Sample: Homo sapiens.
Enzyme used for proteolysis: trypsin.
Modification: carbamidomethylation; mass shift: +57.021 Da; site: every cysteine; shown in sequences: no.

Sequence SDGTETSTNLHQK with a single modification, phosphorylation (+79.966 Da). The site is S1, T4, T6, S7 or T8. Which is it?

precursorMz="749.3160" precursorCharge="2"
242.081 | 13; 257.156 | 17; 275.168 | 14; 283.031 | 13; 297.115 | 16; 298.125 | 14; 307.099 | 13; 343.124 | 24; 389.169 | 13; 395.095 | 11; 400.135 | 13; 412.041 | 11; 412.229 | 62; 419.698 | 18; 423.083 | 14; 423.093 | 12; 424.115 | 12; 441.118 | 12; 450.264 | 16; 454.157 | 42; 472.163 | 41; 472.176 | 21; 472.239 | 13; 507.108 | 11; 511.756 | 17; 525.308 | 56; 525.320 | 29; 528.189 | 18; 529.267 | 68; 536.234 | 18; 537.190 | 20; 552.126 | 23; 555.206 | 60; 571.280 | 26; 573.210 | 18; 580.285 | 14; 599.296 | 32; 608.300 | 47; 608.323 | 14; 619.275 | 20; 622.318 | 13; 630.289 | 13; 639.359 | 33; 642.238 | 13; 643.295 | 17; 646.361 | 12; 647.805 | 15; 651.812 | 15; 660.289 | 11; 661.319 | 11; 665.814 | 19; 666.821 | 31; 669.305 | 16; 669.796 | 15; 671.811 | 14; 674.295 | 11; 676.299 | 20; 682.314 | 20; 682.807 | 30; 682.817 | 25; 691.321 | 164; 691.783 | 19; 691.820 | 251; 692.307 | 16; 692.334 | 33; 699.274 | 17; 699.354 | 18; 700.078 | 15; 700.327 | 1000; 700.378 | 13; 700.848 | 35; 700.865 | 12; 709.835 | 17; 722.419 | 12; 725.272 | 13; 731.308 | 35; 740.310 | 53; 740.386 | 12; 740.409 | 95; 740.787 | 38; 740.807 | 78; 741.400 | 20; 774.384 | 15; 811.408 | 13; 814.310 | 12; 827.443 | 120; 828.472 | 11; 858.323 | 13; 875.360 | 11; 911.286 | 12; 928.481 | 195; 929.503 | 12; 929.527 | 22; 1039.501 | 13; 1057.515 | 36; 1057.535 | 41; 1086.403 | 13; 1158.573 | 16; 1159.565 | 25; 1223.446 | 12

site: S1 | peptide: S(ph)DGTETSTNLHQK. y11++ at 608.300, y12++ at 665.814 and y10+ at 1158.573: consistent with S1, not with T4. Compatible with y9++ at 529.267, y11++ at 608.300 and y8+ at 928.481: S1. Not compatible: T6. The assignment to S1 agrees with y9++ at 529.267, y7+ at 827.443 and y8+ at 928.481, while the assignment to S7 does not.

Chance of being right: 0.99
Ions assigned:
  242.081 b3-H3PO4+
  275.168 y2+
  283.031 b2+
  343.124 b4-H3PO4+
  412.229 y3+
  423.093 b4-H2O+
  472.163 b5-H3PO4+
  525.320 y4+
  529.267 y9++
  552.126 b5-H2O+
  571.280 y10-NH3++
  573.210 b6-H3PO4+
  599.296 y11-H2O++
  608.300 y11++
  639.359 y5+
  665.814 y12++
  700.327 p-H3PO4++
  740.310 p-H2O++
  740.409 y6+
  740.807 p-NH3++
  827.443 y7+
  928.481 y8+
  1039.501 y9-H2O+
  1057.535 y9+
  1086.403 b10+
  1158.573 y10+
  1223.446 b11+